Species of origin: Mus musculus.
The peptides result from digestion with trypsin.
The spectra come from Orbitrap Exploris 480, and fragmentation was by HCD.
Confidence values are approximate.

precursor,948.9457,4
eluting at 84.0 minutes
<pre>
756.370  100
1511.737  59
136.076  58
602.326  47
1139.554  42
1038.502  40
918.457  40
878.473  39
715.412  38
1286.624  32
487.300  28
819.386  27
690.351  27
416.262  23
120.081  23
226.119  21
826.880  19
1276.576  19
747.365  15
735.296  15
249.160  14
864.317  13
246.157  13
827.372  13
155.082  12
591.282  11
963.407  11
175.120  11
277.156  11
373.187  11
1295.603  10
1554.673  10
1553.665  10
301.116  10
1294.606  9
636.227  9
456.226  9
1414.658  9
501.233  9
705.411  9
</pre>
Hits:
#1 IYEGQVEVN[+0.9840]GGEYNVESIDGQPGAFTC[+57.0215]YLDAGLAR (0.65)
#2 IYEGQVEVNGGEYNVESIDGQPGAFTC[+57.0215]YLDAGLAR selected as M+1 (0.20)
Deamidation and a 13C precursor both add about 1 Da.
Taxon: Mus musculus
Precursor neutral mass: 3791.754 Da
Annotation (first sequence): imm(F) at 120.08 | imm(Y) at 136.08 | int PG at 155.08 | y1 at 175.12 | int QP at 226.12 | y2 at 246.16 | a2 at 249.16 | b2 at 277.16 | int DGQ at 301.12 | int PGAF at 373.19 | y4 at 416.26 | y5 at 487.30 | b5 at 591.28 | y6 at 602.33 | b6 at 690.35 | y7 at 715.41 | y14-H2O²⁺ at 747.37 | y14²⁺ at 756.37 | b7 at 819.39 | y8 at 878.47 | b8 at 918.46 | y9 at 1038.50 | y10 at 1139.55 | b12 at 1276.58 | y11 at 1286.62 | y14 at 1511.74 | b14 at 1553.67 | b14 13C at 1554.67